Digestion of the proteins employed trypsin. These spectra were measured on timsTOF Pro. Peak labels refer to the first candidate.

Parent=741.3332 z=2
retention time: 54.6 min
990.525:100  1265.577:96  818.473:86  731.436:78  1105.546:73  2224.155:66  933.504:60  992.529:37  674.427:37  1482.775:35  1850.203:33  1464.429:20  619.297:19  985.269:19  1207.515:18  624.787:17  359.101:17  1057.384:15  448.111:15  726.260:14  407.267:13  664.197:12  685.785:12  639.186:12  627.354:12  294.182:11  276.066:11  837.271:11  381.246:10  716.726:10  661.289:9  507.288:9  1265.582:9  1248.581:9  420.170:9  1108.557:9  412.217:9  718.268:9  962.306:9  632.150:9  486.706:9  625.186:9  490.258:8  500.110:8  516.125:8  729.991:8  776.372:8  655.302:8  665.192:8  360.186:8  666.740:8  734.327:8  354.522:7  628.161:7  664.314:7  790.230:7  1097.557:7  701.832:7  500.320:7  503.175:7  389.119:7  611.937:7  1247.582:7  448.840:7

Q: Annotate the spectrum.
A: C[+57.0215]D internal (276.066), y2 (294.182), b3-H2O (359.101), y3 (407.267), C[+57.0215]DGD internal (448.111), y12-NH3^2 (624.787), b6 (664.197), y6 (674.427), y7 (731.436), b8-H2O (790.230), y8 (818.473), y9 (933.504), b10 (962.306), y10 (990.525), b11-H2O (1057.384), y11 (1105.546), y12-H2O (1247.582), y12-NH3 (1248.581), y12 (1265.582)

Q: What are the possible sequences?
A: DTC[+57.0215]DGDSGGPLLFK
Probability: 0.99
Close rivals: none

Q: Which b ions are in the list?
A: b6 and b10.

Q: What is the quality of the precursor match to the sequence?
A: With a calculated m/z of 741.3325, the error comes to +1.0 ppm.

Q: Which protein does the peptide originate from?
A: Complement factor D (LOC113057061, A0A6P6L5S9, Carassius auratus), residues 198 to 211 (other genes whose proteins hold it: 3).